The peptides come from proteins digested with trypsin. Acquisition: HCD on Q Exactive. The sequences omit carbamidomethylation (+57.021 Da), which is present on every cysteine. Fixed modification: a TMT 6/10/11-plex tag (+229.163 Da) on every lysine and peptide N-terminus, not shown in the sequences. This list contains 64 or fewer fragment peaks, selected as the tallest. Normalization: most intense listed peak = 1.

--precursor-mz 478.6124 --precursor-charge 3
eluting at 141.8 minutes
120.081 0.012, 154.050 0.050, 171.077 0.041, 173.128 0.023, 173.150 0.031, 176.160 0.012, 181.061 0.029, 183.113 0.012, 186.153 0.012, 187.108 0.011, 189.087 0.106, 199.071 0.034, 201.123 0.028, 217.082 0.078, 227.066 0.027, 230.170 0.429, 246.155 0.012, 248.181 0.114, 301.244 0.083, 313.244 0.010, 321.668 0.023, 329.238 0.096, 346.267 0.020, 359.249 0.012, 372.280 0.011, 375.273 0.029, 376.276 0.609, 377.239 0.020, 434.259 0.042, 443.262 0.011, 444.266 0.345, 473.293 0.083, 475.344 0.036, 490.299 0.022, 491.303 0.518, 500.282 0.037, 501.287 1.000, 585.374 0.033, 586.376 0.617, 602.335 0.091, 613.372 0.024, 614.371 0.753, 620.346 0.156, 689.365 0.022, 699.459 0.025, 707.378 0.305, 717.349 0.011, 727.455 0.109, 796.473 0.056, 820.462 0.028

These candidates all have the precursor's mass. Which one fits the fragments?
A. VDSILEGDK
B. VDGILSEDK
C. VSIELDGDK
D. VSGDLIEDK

Choice B, VDGILSEDK. Matching the b and y ions to the spectrum gives 5 for A, 11 for B, 4 for C and 6 for D.

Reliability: 0.99
What each peak is: 173.128 is int LS-CO; 183.113 is int LS-H2O; 189.087 is int SE-CO; 199.071 is int SE-H2O; 201.123 is int LS; 217.082 is int SE; 230.170 is tag ion; 246.155 is y2^2; 301.244 is a1; 329.238 is b1; 359.249 is y1-NH3; 376.276 is y1; 444.266 is b2; 473.293 is a3; 491.303 is y2; 501.287 is b3; 586.376 is a4; 602.335 is y3-H2O; 614.371 is b4; 620.346 is y3; 689.365 is y4-H2O; 699.459 is a5; 707.378 is y4; 727.455 is b5; 796.473 is b6-H2O; 820.462 is y5